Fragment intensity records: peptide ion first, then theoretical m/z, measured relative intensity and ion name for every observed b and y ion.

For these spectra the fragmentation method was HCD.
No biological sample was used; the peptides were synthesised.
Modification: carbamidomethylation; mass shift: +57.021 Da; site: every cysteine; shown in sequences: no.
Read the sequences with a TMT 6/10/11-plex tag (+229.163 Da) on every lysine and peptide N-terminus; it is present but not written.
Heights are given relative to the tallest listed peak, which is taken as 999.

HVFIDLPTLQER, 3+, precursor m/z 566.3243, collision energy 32
175.119 50 y1
233.652 30 b2++
304.162 20 y2
307.187 180 b3++
363.729 50 b4++
367.229 140 b1
372.206 410 y6++
421.242 889 b5++
428.748 30 y7++
432.220 60 y3
466.298 320 b2
477.784 20 b6++
526.311 10 b7++
545.304 120 y4
613.366 280 b3
646.352 220 y5
743.405 999 y6
841.477 509 b5
856.489 90 y7
954.561 120 b6
971.516 150 y8
1084.600 30 y9

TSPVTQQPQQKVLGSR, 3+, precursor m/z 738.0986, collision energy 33
175.119 380 y1
262.151 60 y2
319.172 310 y3
331.218 569 b1
418.250 729 b2
432.257 220 y4
444.795 60 y6++
508.824 90 y7++
515.303 20 b3
531.325 130 y5
614.371 679 b4
621.380 999 y9++
685.409 190 y10++
715.419 290 b5
749.439 100 y11++
799.962 130 y12++
841.486 110 b11++
843.477 240 b6
888.583 60 y6
891.020 80 b12++
898.023 350 y14++
941.539 240 y15++
947.562 80 b13++
971.536 230 b7
1016.641 40 y7
1019.589 180 b15++
1144.700 20 y8
1241.753 240 y9

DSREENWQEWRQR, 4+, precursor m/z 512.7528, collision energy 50
175.119 649 y1
230.143 40 y3++
294.669 140 b3++
303.178 320 y2
323.183 310 y4++
345.197 999 b1
359.190 80 b4++
423.711 220 b5++
432.229 170 b2
451.733 30 y6++
480.733 250 b6++
544.773 30 y7++
573.773 20 b7++
601.794 10 y8++
637.802 20 b8++
702.323 20 b9++
730.837 10 y10++
846.415 10 b5
960.458 20 b6

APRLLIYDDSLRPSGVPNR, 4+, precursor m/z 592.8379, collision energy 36
175.119 300 y1
277.684 250 b3++
301.207 150 b1
363.698 100 y7++
386.215 100 y3
390.768 50 b5++
447.310 50 b6++
528.842 50 b7++
541.807 999 y10++
542.305 549 y5
548.321 300 b12+++
586.355 549 b8++
599.320 549 y11++
628.690 150 b15+++
629.337 150 y6
643.869 949 b9++
656.834 200 y12++
661.712 250 b16+++
687.385 350 b10++
690.048 50 y18+++
726.389 749 y7
732.078 250 b18+++
743.927 100 b11++
794.908 250 y14++
851.450 100 y15++
907.992 100 y16++

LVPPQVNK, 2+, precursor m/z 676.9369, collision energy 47
343.254 999 b1
376.276 150 y1
407.753 20 y5++
442.323 210 b2
456.279 20 y6++
490.319 200 y2
589.387 170 y3
717.446 50 y4
814.498 120 y5
911.551 80 y6

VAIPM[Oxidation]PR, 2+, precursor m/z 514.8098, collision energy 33
175.119 100 y1
272.172 150 y2
329.239 340 b1
400.276 290 b2
513.360 999 b3
516.260 130 y4
610.413 40 b4
629.344 40 y5
700.381 230 y6
757.448 210 b5

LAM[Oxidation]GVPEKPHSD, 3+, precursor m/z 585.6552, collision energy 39
134.045 20 y1
221.077 70 y2
343.254 390 b1
358.136 400 y3
406.727 50 y5++
414.291 899 b2
455.188 450 y4
471.248 10 y6++
519.775 330 y7++
561.327 400 b3
618.348 999 b4
650.889 230 b8++
699.415 10 b9++
717.417 200 b5
812.446 100 y5
941.489 50 y6
943.512 30 b7
1038.542 370 y7

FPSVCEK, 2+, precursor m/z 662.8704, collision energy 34
376.276 230 y1
377.239 999 b1
474.291 20 b2
474.755 110 y6++
505.318 80 y2
561.323 50 b3
660.392 50 b4
665.349 180 y3
764.417 50 y4
820.422 20 b5
851.449 60 y5
948.502 599 y6

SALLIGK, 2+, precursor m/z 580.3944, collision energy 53
317.202 599 b1
330.236 10 y4++
376.276 100 y1
388.239 999 b2
433.297 250 y2
501.323 699 b3
546.381 100 y3
614.407 170 b4
659.465 40 y4

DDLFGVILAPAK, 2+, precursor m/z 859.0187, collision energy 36
345.197 160 b1
376.276 250 y1
447.313 40 y2
460.224 509 b2
544.366 999 y3
573.308 240 b3
615.403 400 y4
720.377 210 b4
728.487 240 y5
777.398 360 b5
841.571 210 y6
876.466 519 b6
940.639 40 y7
989.551 350 b7
997.661 110 y8
1102.635 290 b8
1144.729 70 y9
1173.672 240 b9
1257.813 40 y10
1372.840 30 y11

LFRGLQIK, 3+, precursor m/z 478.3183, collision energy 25
309.213 90 y3++
323.716 579 b3++
343.254 130 b1
352.226 120 b4++
376.276 999 y1
408.768 110 b5++
472.798 250 b6++
489.360 889 y2
529.340 320 b7++
545.850 280 y7++
617.418 400 y3
730.502 110 y4
787.524 330 y5

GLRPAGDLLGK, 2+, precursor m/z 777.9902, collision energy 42
287.192 360 b1
376.276 400 y1
400.276 320 b2
433.297 440 y2
448.761 170 b7++
546.381 210 y3
556.377 360 b3
659.465 390 y4
831.514 70 y6
896.515 999 b7
999.604 260 y8
1009.599 40 b8

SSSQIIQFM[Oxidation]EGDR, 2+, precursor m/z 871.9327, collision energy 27
175.119 999 y1
317.202 260 b1
347.167 370 y3
404.234 170 b2
476.210 100 y4
491.266 80 b3
619.325 240 b4
732.409 500 b5
770.314 80 y6
845.493 549 b6
898.372 270 y7
973.552 320 b7
1011.456 200 y8
1120.620 170 b8
1124.541 60 y9
1267.655 50 b9
1339.631 70 y11
1396.698 80 b10
1568.746 140 b12